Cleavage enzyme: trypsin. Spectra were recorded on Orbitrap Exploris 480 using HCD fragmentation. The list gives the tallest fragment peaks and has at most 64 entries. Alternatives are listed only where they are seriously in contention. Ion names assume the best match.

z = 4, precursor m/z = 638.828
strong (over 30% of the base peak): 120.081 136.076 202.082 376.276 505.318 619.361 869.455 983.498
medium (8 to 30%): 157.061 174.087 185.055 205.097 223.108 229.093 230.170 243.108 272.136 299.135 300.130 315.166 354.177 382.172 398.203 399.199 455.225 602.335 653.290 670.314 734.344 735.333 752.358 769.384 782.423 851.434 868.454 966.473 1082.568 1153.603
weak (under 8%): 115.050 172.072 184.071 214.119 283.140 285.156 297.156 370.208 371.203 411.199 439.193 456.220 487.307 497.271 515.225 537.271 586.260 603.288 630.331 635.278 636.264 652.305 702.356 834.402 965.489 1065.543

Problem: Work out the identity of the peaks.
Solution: 619.361 [y3] | 120.081 [imm. F] | 983.498 [y6] | 202.082 [b2] | 136.076 [imm. Y] | 376.276 [y1] | 505.318 [y2] | 869.455 [y5] | 300.130 [int. GGNA] | 782.423 [y4] | 230.170 [intact tag] | 752.358 [b8-NH3] | 354.177 [b4-H2O] | 769.384 [b8] | 966.473 [y6-NH3] | 229.093 [int. GGN] | 1082.568 [y7] | 602.335 [y3-NH3] | 670.314 [b7] | 851.434 [prec³⁺] | 653.290 [b7-NH3] | 299.135 [int. PSN] | 398.203 [int. PSNV] | 243.108 [int. GNA] | 174.087 [a2] | 205.097 [int. FG] | 315.166 [b3] | 399.199 [int. NAVN] | 185.055 [b2-NH3] | 868.454 [b9] | 1153.603 [y8] | 487.307 [y2-H2O] | 965.489 [y6-H2O] | 172.072 [int. GN] | 214.119 [int. NV] | 115.050 [int. GG] | 652.305 [b7-H2O] | 1065.543 [y7-NH3] | 184.071 [b2-H2O] | 297.156 [b3-H2O] | 285.156 [int. NLG] | 497.271 [int. PSNVV]

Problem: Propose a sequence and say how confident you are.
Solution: SNLGPSNVVFGVGGNAVNSYNEK[+229.1629]
Conf.: 99%

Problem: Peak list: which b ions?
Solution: b2, b3, b7, b8 and b9.